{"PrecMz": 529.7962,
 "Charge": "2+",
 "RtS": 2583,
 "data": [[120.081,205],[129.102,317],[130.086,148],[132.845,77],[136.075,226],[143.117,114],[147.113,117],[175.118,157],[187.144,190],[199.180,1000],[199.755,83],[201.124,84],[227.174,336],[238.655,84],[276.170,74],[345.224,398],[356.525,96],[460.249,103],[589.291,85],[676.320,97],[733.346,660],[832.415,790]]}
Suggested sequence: LIVGSEDLGR
How sure: 99%
Modifications: none
Bond coverage: 7 of 9
Neutral mass: 1057.578 Da
Residues the ladder does not order: L8-G9
Peak labels: 175.118: y1; 199.180: a2; 227.174: b2; 345.224: y3; 460.249: y4; 589.291: y5; 676.320: y6; 733.346: y7; 832.415: y8

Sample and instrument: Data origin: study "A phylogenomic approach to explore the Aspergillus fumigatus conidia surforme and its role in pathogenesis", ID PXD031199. Sample conditions: material: conidial surface peptides (trypsin shaving); medium: potato dextrose agar. The enzyme used for digestion was trypsin. For these measurements the instrument was Q Exactive HF.